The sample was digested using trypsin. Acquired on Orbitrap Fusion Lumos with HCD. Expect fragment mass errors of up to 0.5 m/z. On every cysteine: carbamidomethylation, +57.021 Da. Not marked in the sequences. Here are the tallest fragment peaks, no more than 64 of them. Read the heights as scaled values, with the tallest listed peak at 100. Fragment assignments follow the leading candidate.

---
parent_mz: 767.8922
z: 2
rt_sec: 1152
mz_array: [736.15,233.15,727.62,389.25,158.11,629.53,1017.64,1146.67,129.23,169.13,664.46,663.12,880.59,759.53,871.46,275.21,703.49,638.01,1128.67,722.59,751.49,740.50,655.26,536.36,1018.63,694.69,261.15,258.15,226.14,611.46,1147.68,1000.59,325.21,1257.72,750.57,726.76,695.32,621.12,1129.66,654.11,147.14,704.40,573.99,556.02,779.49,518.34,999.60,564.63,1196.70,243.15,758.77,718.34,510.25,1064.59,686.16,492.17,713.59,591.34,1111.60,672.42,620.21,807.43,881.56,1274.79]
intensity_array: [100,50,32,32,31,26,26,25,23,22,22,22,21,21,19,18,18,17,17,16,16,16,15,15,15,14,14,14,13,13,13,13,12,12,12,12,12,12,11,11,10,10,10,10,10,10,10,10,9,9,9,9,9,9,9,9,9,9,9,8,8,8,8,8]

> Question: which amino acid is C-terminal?
That is lysine (K).

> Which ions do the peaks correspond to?
- y1, 147.14
- y2, 275.21
- y4, 536.36
- y5, 664.46
- y6, 779.49
- y7, 880.59
- y8, 1017.64
- y9, 1146.67
- y10, 1274.79
- y10 2+, 638.01
- b2, 261.15
- b5, 655.26
- b7, 871.46
- y8-NH3, 1000.59
- y10-NH3, 1257.72
- b2-H2O, 243.15
- a2, 233.15
- b3 or y3, 389.25
- b4 or y4-H2O, 518.34
- y9 2+ or b9 2+, 573.99
- b8 or y8-H2O, 999.60
- y9-H2O or b9-H2O, 1128.67
- y7 13C, 881.56
- y8 13C, 1018.63
- y9 13C, 1147.68

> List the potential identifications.
M[Oxidation]IQEHTDKFNKK - firm, 99%

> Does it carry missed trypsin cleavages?
2 missed, following K8 and K11.

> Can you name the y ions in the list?
y1, y2, y4, y5, y6, y7, y8, y9 and y10.